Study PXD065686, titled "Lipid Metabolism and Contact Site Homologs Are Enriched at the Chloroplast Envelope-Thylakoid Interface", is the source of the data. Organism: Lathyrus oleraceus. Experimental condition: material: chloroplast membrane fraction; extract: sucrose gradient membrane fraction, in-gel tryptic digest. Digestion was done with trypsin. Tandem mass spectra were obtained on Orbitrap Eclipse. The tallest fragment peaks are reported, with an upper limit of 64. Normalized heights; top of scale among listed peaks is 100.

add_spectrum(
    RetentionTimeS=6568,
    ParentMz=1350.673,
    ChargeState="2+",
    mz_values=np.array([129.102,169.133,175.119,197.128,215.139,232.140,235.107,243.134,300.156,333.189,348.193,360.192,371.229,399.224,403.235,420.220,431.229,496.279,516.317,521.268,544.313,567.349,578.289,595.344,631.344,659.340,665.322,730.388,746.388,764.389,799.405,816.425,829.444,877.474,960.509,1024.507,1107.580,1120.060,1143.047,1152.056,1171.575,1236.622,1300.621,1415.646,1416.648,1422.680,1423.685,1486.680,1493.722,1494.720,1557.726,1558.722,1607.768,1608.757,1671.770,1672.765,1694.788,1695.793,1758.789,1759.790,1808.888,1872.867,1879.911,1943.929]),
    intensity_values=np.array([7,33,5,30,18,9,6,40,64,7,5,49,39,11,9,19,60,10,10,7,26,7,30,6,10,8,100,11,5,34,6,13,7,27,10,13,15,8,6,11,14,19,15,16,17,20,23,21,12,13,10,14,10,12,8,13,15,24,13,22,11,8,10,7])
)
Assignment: LEGVPVYALSNAADEFM(ox)LVSGTSTGR - highly likely, 90%
Chemical formula: C117H186N30O41S | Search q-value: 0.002 | Source protein: Protein TIC 22-like, chloroplastic (KIW84_071927, A0A9D4VM10) | Location: 78-103 | Order not shown by the fragments: L1-E2, Y7-A8
Peak identities: int VP-CO 169.133, y1 175.119, int VP 197.128, a2 215.139, y2 232.140, int YA 235.107, b2 243.134, b3 300.156, y3 333.189, int YAL 348.193, int PVY 360.192, a4 371.229, b4 399.224, y4 420.220, int PVYA 431.229, b5 496.279, y5 521.268, int PVYAL 544.313, a6 567.349, y6 578.289, b6 595.344, int PVYALS 631.344, y7 665.322, y8 764.389, b8 829.444, y9 877.474, y10-CH4SO 960.509, y10 1024.507, y11-CH4SO 1107.580, y22-NH3++ 1143.047, y11 1171.575, y12-CH4SO 1236.622, y12 1300.621, y13 1415.646, y13 iso1 1416.648, y14-CH4SO 1422.680, y14-CH4SO iso1 1423.685, y14 1486.680, y15-CH4SO 1493.722, y15-CH4SO iso1 1494.720, y15 1557.726, y15 iso1 1558.722, y16-CH4SO 1607.768, y16 1671.770, y16 iso1 1672.765, y17-CH4SO 1694.788, y17-CH4SO iso1 1695.793, y17 1758.789, y17 iso1 1759.790